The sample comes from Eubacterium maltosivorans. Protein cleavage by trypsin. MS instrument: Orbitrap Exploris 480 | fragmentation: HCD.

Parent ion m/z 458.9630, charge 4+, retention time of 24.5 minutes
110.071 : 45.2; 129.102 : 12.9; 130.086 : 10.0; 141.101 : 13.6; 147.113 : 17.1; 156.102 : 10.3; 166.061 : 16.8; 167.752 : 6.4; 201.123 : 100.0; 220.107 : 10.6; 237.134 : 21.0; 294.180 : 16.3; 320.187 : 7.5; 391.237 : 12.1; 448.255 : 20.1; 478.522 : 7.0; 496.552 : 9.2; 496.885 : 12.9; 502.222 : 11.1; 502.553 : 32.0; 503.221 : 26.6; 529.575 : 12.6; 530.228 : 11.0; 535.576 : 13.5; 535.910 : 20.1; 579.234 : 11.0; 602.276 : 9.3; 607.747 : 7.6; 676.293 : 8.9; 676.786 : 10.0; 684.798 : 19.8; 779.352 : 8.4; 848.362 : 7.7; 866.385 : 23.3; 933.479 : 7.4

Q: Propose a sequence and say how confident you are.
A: DIVHAMYHSSEDGPFK
Reliability: 99%
Alternative assignments: none close

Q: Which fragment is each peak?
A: y1 147.113; y2 294.180; y3 391.237; y4 448.255; y7 779.352; y8 866.385; y9++ 502.222; y12++ 684.798; y13+++ 502.553; y14+++ 535.576; y1-H2O 129.102; y1-NH3 130.086; y8-H2O 848.362; y12-NH3++ 676.293; a2 201.123; internal VH 237.134; imm(H) 110.071; y14+++ iso1 535.910

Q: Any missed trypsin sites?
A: No missed sites.

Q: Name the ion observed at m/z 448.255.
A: The peak at m/z 448.255 belongs to y4, i.e. the last 4 residues (GPFK), charge 1+.

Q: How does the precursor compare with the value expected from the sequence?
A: m/z calculated: 458.9623. Resulting error: +1.6 ppm.